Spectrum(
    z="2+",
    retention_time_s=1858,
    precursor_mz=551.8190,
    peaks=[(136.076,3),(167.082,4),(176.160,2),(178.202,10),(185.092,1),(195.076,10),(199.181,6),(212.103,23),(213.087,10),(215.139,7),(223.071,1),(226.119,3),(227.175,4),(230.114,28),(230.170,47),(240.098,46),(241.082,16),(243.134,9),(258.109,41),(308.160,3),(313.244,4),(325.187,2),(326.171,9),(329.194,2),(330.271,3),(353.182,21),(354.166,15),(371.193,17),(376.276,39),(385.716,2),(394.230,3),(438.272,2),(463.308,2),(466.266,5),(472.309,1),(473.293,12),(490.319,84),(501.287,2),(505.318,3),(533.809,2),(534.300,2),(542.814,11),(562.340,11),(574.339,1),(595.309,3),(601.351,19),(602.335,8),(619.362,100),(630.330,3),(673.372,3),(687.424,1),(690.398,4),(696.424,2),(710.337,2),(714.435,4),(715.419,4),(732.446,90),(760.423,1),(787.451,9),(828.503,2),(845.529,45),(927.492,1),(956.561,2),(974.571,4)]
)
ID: QEILENK(+229.16)
Posterior probability: 99%
PTMs: a TMT 6/10/11-plex tag on K7
Calculated mass: 1101.6233 Da
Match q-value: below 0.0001
Protein match: Sorting and assembly machinery component 50 homolog (Samm50, Q8BGH2)
Residues: 37-43
Neutral mass: 1101.623 Da
Fragment ions: int. IL-CO at 199.181; int. EI-CO at 215.139; int. IL at 227.175; a2 at 230.114; intact tag at 230.170; b2-H2O at 240.098; b2-NH3 at 241.082; int. EI at 243.134; b2 at 258.109; b3-H2O at 353.182; b3-NH3 at 354.166; b3 at 371.193; y1 at 376.276; b4-H2O at 466.266; y2-H2O at 472.309; y2-NH3 at 473.293; y2 at 490.319; precursor-H2O²⁺ at 542.814; b5-H2O at 595.309; y3-H2O at 601.351; y3-NH3 at 602.335; y3 at 619.362; b6-NH3 at 710.337; y4-H2O at 714.435; y4-NH3 at 715.419; y4 at 732.446; y5-NH3 at 828.503; y5 at 845.529; y6-H2O at 956.561; y6 at 974.571

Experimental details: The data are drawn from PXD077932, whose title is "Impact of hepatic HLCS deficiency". The sample was sourced from Mus musculus. Sample conditions: run type: fraction series; material: liver; genotype: Hlcs floxed; time: 24 h fasted; tmt mix: eGFP-injected control and iCre-injected Hlcs liver knockout; fraction: 3. Digestion enzyme: trypsin. Mass spectrometer Orbitrap Fusion Lumos, fragmentation HCD.